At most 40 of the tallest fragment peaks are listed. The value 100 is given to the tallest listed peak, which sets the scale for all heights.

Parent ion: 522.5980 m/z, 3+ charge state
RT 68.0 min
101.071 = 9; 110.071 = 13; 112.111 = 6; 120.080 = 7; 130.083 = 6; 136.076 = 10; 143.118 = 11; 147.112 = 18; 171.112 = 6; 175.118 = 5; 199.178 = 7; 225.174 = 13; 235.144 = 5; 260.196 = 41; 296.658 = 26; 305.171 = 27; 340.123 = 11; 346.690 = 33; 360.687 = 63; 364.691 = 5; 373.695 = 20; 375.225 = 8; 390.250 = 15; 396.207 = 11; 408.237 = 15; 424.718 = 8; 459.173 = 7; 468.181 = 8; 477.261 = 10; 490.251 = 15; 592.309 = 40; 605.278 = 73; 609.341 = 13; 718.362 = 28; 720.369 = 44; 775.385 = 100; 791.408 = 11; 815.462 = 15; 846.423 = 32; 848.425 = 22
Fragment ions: y1 +K at 147.112, y2 +I at 260.196, y3 +D at 375.225, y4 +D at 490.251, y5 +D at 605.278, y6 +L at 718.362, y7 +G at 775.385, y8 +A at 846.423, b3 +[+26.0157]-IIH at 390.250, b5 +SD at 592.309, b5^2 at 296.658, b6 +Q at 720.369, b6^2 at 360.687, b7 +A at 791.408, b7^2 at 396.207, b8 +G at 848.425, b8^2 at 424.718, a1 at 112.111, GL-CO internal at 143.118, GL internal at 171.112, HSD internal at 340.123, LDDD internal at 459.173, HSDQ internal at 468.181, imm. Q at 101.071, imm. H at 110.071
Proposed peptides:
#1 [+26.0157]-IIHSDQAGLDDDIK | 0.85
Theoretical neutral mass: 1564.7733 Da | Mass error: -0.7 ppm | Cleavages seen: 10 of 13 | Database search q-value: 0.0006

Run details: Cleaved with trypsin. The instrument used was LTQ Orbitrap Elite.